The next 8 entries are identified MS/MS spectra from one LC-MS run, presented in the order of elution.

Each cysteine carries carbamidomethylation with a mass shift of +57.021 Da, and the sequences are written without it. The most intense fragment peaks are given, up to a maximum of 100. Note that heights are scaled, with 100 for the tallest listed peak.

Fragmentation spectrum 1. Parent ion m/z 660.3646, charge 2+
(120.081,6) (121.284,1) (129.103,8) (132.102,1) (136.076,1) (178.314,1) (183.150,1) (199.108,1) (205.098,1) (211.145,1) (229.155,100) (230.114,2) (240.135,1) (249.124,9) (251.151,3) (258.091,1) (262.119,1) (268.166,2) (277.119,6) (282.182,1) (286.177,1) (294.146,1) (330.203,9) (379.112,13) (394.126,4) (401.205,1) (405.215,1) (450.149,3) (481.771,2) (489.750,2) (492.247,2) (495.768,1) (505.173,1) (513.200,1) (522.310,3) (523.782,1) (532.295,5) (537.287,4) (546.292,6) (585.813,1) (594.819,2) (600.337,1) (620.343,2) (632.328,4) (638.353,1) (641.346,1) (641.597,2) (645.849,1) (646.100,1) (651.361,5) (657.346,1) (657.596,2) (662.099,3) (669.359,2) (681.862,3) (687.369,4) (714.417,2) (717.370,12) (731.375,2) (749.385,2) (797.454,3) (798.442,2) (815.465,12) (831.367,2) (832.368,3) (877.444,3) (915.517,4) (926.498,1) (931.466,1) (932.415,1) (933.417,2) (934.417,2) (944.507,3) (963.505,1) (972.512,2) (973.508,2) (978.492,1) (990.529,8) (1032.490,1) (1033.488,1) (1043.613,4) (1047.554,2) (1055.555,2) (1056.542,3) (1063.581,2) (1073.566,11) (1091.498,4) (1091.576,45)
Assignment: FEKSKEQLTPL
Estimated confidence: 99%
Bonds covered: 9 of 10
Protein: Apolipoprotein A-II (APOA2, P02652)
Measured neutral mass: 1318.715 Da
Fragment matches:
imm(F): 120.081
y1: 132.102
int TP: 199.108
y2-H2O: 211.145
y2: 229.155
a2: 249.124
b2: 277.119
y3: 330.203
b3: 405.215
b4: 492.247
b8^2: 495.768
y9^2: 522.310
b9-H2O^2: 537.287
b9^2: 546.292
b10-H2O^2: 585.813
b10^2: 594.819
b5: 620.343
parent-H2O^2: 651.361
b6-H2O: 731.375
b6: 749.385
b7: 877.444
y8: 915.517
b8-H2O: 972.512
b8-NH3: 973.508
b8: 990.529
y9: 1043.613
a9: 1063.581
b9-H2O: 1073.566
b9: 1091.576

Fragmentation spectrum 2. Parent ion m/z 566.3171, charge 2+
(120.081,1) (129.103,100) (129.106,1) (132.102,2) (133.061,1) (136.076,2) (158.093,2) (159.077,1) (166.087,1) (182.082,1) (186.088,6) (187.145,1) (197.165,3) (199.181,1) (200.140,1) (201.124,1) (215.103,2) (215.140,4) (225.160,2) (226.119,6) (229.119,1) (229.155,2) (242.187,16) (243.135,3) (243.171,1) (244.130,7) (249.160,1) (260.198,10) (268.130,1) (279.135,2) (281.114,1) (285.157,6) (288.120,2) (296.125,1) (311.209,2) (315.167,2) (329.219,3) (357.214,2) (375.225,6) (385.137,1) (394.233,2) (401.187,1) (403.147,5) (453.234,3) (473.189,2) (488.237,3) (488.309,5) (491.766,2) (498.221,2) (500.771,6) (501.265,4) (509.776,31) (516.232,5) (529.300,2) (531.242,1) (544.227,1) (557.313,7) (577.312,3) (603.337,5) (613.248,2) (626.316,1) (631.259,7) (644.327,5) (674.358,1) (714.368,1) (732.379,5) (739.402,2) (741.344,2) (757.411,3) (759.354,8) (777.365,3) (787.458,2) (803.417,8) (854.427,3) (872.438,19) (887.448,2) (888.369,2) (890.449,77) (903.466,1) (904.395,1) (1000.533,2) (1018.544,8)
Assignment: IKSAEDLDKL
Estimated confidence: 99%
Bonds covered: 9 of 9
Measured neutral mass: 1130.620 Da
Fragment matches:
y1: 132.102
int SA: 159.077
int DL-CO: 201.124
b2-NH3: 225.160
int DL: 229.119
b2: 242.187
y2-NH3: 243.171
int DK: 244.130
y2: 260.198
int SAE: 288.120
b3-H2O: 311.209
b3: 329.219
y3-H2O: 357.214
y3: 375.225
int SAED: 403.147
int EDLD: 473.189
y4: 488.309
b9-H2O^2: 491.766
b9^2: 500.771
y9-NH3^2: 501.265
y9^2: 509.776
b5: 529.300
parent-H2O^2: 557.313
y5: 603.337
b6-H2O: 626.316
b6: 644.327
y6-H2O: 714.368
y6: 732.379
b7-H2O: 739.402
b7: 757.411
y7: 803.417
b8-H2O: 854.427
b8: 872.438
y8: 890.449
b9: 1000.533
y9: 1018.544

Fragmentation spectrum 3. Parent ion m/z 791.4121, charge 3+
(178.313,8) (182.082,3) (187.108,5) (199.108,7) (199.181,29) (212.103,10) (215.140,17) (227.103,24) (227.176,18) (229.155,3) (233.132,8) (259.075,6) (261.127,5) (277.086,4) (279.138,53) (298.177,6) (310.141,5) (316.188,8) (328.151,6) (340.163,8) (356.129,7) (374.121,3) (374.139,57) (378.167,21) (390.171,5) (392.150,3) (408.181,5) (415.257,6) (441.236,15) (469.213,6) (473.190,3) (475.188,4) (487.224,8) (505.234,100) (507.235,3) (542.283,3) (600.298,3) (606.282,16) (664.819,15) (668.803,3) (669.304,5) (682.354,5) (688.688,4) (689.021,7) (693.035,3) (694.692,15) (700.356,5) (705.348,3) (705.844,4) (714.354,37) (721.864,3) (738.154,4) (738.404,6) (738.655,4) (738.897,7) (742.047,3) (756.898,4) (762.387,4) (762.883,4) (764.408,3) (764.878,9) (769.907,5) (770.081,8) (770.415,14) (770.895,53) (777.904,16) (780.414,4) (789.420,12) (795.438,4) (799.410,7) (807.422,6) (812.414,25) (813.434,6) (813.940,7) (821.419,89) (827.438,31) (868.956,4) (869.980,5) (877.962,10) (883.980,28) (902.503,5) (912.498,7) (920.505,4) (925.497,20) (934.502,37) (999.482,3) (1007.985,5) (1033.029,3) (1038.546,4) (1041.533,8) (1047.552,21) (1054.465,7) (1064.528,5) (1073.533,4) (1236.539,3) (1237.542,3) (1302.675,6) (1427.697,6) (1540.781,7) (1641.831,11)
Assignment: ILPNQGKM(ox)REIEEVLTPEM(ox)L
Estimated confidence: 90%
Bonds covered: 7 of 19
Protein: Kallistatin (SERPINA4, P29622)
Measured neutral mass: 2371.214 Da
Fragment matches:
a2: 199.181
y2-CH4SO: 215.140
b2: 227.176
y2-H2O: 261.127
y2: 279.138
int TPE-H2O: 310.141
int TPE: 328.151
int PNQ: 340.163
int PEM(ox)-H2O: 356.129
int PEM(ox): 374.139
y3-H2O: 390.171
y3: 408.181
b8-NH3^2: 441.236
int TPEM(ox): 475.188
y4-H2O: 487.224
y4: 505.234
y5-CH4SO: 542.283
y5: 606.282
parent-CH4SO^3: 770.081
parent-CH4SO^3 13C: 770.415
b13^2: 777.904
b14^2: 827.438
b15^2: 883.980
b16-H2O^2: 925.497
b16^2: 934.502
b18-H2O^2: 1038.546
y18-CH4SO^2: 1041.533
b18^2: 1047.552
y18-H2O^2: 1064.528
y18^2: 1073.533

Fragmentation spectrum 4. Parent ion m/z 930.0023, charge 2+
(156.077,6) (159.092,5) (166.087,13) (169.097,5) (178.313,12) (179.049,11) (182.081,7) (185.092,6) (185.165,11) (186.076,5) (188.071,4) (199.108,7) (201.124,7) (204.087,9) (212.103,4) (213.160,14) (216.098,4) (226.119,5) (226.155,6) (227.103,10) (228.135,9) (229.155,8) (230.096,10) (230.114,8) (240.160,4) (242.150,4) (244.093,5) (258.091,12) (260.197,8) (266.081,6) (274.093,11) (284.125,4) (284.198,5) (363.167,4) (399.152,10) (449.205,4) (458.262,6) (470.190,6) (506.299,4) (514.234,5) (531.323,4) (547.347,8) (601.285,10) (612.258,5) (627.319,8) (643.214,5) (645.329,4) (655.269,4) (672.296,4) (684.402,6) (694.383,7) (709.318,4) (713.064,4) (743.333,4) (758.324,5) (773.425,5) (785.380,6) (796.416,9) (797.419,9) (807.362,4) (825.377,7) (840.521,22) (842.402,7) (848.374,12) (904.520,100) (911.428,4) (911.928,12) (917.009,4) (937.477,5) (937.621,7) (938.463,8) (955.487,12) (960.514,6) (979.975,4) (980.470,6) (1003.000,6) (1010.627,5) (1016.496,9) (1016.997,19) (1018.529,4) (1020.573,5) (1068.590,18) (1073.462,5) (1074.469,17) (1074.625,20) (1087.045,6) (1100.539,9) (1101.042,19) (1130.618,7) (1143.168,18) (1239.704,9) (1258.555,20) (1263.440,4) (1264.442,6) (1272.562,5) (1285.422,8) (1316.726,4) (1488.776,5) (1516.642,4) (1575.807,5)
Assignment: VLASGDNQGIPIM(ox)SSIKL
Estimated confidence: 99%
Bonds covered: 10 of 17
Protein: Phosphatidylcholine-sterol acyltransferase (LCAT, P04180)
Measured neutral mass: 1857.990 Da
Fragment matches:
a2: 185.165
b2: 213.160
int ASG: 216.098
y2: 260.197
b3: 284.198
y5: 547.347
int PIM(ox)SSI: 645.329
y6: 694.383
b8: 785.380
b9-NH3: 825.377
y8-CH4SO: 840.521
b9: 842.402
y8: 904.520
b10-H2O: 937.477
b10-NH3: 938.463
b10: 955.487
y10-CH4SO: 1010.627
y10: 1074.625
y12: 1316.726
y14: 1488.776
y15: 1575.807

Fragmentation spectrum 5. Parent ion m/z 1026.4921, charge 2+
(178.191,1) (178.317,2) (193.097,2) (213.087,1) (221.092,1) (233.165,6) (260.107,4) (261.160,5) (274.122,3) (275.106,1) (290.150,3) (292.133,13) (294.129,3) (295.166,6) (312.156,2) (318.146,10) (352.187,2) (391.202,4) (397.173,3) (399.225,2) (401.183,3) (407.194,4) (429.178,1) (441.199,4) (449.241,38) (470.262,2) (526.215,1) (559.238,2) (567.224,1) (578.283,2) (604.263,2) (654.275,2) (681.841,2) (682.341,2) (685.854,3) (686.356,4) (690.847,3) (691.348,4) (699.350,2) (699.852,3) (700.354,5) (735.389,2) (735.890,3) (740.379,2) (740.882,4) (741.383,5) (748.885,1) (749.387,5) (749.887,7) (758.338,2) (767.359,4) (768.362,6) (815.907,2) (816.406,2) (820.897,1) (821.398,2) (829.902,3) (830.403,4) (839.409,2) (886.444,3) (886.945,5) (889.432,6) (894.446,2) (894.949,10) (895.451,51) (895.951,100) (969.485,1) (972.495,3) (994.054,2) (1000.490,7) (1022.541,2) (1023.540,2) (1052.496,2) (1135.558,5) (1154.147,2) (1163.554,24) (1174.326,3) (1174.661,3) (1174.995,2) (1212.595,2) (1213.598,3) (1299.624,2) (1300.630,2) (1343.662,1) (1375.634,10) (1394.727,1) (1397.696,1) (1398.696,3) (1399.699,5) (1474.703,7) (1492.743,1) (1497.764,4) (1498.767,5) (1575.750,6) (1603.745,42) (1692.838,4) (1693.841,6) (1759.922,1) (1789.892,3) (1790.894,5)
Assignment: MEGIEGRQVYPDVEPGYL
Estimated confidence: 90%
Bonds covered: 8 of 17
Protein: Aromatic-L-amino-acid decarboxylase (DDC, P20711)
Measured neutral mass: 2050.970 Da
Fragment matches:
y2: 295.166
int PDV: 312.156
int PGY: 318.146
y3: 352.187
int PDVE: 441.199
y4: 449.241
y5: 578.283
y8: 889.432
a9: 972.495
b9: 1000.490
y9: 1052.496
a10: 1135.558
b10: 1163.554
b12: 1375.634
b13: 1474.703
y13: 1492.743
a14: 1575.750
b14: 1603.745

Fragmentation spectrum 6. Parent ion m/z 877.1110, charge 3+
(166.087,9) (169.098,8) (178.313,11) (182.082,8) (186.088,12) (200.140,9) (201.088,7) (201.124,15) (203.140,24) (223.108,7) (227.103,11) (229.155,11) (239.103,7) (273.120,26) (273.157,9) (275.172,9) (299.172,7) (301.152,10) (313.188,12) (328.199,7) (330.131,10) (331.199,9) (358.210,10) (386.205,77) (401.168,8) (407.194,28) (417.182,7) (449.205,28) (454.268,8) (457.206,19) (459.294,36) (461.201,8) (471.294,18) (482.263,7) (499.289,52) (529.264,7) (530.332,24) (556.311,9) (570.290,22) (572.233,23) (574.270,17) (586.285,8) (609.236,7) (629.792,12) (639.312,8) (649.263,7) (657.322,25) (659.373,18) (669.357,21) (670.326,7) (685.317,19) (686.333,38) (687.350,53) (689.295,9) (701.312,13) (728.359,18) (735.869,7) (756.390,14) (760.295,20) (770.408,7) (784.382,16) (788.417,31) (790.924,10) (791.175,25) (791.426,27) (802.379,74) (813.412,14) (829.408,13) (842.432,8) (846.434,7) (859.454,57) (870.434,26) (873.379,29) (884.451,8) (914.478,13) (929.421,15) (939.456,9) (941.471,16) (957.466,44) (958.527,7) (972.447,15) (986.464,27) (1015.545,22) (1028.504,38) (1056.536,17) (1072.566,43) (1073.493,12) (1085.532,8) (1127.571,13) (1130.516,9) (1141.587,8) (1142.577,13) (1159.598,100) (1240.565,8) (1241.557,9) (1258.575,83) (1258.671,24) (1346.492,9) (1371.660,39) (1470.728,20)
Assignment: ISGQIGMDPSSGQLVSGGVAEEAKQAL
Estimated confidence: 99%
Bonds covered: 22 of 26
Protein: 2-iminobutanoate/2-iminopropanoate deaminase (RIDA, P52758)
Measured neutral mass: 2628.311 Da
Fragment matches:
int GQ: 186.088
int AK: 200.140
int AE: 201.088
b2: 201.124
y2: 203.140
int SGQ: 273.120
int GQI: 299.172
int VSGG: 301.152
y3-H2O: 313.188
int AKQ: 328.199
int AEE: 330.131
y3: 331.199
a4: 358.210
b4: 386.205
int AEEA: 401.168
int IGMD: 417.182
int PSSGQ: 457.206
y4: 459.294
a5: 471.294
b5-NH3: 482.263
b5: 499.289
y5: 530.332
b6: 556.311
int PSSGQL: 570.290
y6: 659.373
b7-NH3: 670.326
b7: 687.350
y7-H2O: 770.408
y7: 788.417
b8: 802.379
y8-NH3: 842.432
y8: 859.454
y19^2: 914.478
y9: 958.527
b10: 986.464
y10: 1015.545
y21-H2O^2: 1028.504
y11: 1072.566
b11: 1073.493
b12: 1130.516
y12-H2O: 1141.587
y12-NH3: 1142.577
y12: 1159.598
b13-H2O: 1240.565
b13-NH3: 1241.557
b13: 1258.575
y13: 1258.671
b14: 1371.660
b15: 1470.728

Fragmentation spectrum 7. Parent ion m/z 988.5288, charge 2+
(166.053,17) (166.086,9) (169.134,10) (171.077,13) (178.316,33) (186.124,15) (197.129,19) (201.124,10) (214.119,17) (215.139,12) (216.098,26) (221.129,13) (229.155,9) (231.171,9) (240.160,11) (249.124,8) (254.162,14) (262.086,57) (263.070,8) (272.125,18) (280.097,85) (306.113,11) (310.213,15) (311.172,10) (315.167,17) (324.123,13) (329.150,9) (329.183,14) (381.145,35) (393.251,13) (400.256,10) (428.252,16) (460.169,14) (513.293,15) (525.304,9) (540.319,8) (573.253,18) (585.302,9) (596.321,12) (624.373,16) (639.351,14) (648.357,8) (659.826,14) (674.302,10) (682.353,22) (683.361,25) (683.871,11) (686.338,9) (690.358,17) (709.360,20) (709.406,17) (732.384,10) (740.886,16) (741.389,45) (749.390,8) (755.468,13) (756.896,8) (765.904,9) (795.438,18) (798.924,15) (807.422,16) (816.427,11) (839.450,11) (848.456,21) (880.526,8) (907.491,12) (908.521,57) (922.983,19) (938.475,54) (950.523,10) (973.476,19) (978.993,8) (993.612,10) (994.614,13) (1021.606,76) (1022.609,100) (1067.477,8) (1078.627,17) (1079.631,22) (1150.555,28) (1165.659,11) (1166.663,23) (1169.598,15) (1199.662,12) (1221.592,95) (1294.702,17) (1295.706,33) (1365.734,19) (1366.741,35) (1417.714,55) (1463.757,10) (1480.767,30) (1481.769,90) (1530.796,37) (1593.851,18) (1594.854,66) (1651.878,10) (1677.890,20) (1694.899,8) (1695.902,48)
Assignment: TFPIHIGGDPDAPVLTNVL
Estimated confidence: 99%
Bonds covered: 12 of 18
Protein: Chondroitin sulfate proteoglycan 4 (CSPG4, Q6UVK1)
Measured neutral mass: 1975.043 Da
Fragment matches:
a2: 221.129
y2: 231.171
b2: 249.124
int PVL: 310.213
int LTN-H2O: 311.172
int TNV: 315.167
int LTN: 329.183
y4-H2O: 428.252
int PVLTN: 525.304
b5: 596.321
int PVLTNV: 624.373
b13^2: 659.826
b14^2: 709.360
b6: 709.406
y7: 755.468
b15-H2O^2: 756.896
b15^2: 765.904
b16-H2O^2: 807.422
b16^2: 816.427
b18^2: 922.983
b9: 938.475
b11: 1150.555
b12: 1221.592
b14: 1417.714
b15: 1530.796

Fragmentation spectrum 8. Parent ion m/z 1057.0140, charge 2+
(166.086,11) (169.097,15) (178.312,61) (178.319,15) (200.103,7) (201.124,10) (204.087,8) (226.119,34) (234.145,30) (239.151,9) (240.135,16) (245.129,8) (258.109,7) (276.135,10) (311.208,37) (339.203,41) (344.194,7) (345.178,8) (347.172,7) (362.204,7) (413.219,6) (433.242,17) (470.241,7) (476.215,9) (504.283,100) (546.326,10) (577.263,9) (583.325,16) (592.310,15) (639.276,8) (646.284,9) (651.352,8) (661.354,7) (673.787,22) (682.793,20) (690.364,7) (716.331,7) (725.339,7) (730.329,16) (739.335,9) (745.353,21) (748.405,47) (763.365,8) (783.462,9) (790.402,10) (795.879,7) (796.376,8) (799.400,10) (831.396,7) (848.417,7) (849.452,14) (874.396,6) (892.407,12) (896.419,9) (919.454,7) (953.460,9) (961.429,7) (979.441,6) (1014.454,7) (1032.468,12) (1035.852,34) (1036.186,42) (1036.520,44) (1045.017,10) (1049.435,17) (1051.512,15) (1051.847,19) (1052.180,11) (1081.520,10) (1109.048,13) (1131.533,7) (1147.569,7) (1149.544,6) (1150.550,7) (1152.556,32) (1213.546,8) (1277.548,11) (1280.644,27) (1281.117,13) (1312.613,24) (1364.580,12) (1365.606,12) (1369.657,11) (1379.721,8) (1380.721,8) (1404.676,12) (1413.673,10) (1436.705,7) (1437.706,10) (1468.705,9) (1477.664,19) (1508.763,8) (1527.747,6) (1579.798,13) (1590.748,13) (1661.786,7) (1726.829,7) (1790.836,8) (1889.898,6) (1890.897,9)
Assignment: AFQETSVESAVDTPFPAGIF
Estimated confidence: 99%
Bonds covered: 12 of 19
Protein: Retinoic acid receptor responder protein 2 (RARRES2, Q99969)
Measured neutral mass: 2112.013 Da
Fragment matches:
y1: 166.086
int PAG: 226.119
int PAGI: 339.203
b3: 347.172
int PFPA: 413.219
int PFPAG: 470.241
b4: 476.215
y5: 504.283
b5: 577.263
int PFPAGI: 583.325
b6-H2O: 646.284
y6: 651.352
b7-H2O: 745.353
y7: 748.405
b7: 763.365
y8: 849.452
b8-H2O: 874.396
b8: 892.407
b9-H2O: 961.429
b9: 979.441
b10-H2O: 1032.468
b11-H2O: 1131.533
b11: 1149.544
b11 13C: 1150.550

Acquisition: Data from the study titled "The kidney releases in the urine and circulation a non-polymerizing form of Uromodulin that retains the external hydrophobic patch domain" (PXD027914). Sampled organism(s): Homo sapiens. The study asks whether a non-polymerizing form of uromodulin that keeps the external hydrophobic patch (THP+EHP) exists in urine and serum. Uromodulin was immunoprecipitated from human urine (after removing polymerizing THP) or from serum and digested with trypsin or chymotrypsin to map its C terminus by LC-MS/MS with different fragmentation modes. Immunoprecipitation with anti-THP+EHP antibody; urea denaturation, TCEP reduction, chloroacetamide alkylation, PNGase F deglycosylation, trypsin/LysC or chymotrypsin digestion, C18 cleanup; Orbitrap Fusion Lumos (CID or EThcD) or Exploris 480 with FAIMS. Recorded for this sample: method: Orbitrap Fusion Lumos, chymotrypsin digest, EThcD. Digestion enzyme: chymotrypsin. Tandem mass spectra were obtained by HCD.